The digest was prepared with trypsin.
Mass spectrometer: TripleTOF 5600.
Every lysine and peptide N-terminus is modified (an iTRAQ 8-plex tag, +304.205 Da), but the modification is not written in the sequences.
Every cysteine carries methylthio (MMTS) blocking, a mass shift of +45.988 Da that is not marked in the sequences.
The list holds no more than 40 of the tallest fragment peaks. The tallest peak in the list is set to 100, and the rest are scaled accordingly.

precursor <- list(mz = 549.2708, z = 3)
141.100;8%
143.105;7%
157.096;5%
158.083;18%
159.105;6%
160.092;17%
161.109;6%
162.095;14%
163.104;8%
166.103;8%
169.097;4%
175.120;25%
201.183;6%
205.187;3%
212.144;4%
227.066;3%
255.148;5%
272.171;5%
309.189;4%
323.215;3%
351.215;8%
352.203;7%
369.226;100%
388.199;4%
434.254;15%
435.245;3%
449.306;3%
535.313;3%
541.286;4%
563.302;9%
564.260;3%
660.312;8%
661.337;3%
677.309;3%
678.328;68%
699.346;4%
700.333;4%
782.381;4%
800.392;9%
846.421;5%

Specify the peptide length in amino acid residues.
Residues: 13.

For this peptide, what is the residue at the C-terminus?
Arginine, symbol R.

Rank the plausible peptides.
EEDPATGTGDPPR
Reliability: 99%

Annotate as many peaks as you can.
169.097 -> internal PA; 175.120 -> y1; 255.148 -> y2-NH3; 272.171 -> y2; 351.215 -> y3-H2O; 352.203 -> y3-NH3; 369.226 -> y3; 434.254 -> b1; 563.302 -> b2; 660.312 -> b3-H2O; 678.328 -> b3; 699.346 -> y7; 782.381 -> y8-H2O; 800.392 -> y8; 846.421 -> b5